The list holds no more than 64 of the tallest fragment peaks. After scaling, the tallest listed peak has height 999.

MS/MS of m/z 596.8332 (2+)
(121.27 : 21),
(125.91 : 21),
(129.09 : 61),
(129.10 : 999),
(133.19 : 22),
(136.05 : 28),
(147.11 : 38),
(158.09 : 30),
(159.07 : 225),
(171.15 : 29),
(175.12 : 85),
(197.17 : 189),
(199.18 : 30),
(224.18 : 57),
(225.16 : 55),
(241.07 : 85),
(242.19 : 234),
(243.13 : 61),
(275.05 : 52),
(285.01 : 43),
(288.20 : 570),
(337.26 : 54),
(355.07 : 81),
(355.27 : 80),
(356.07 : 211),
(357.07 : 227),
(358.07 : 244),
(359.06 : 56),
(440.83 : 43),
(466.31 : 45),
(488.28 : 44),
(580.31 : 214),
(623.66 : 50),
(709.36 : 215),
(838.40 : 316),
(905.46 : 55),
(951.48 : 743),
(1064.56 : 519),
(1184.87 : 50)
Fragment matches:
175.12 → y1 +R
288.20 → y2 +L
580.31 → y4 +YE
709.36 → y5 +Q(deam)
838.40 → y6 +E
951.48 → y7 +I
1064.56 → y8 +L
242.19 → b2 +KL
355.27 → b3 +I
905.46 → b7
158.09 → y1-NH3
224.18 → b2-H2O
225.16 → b2-NH3
337.26 → b3-H2O
243.13 → internal-IE
Match: KLIEQ(deam)YELR
P(correct): 0.99
Chemical formula: C54H89N13O17
Error: +1.6 ppm
Matched intensity: 53%
Backbone bonds with an ion: 7 of 8
Species: Homo sapiens
Neutral mass: 1191.652 Da

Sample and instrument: Sample species: Homo sapiens. Proteins were proteolysed with trypsin. Note that fragmentation was by HCD.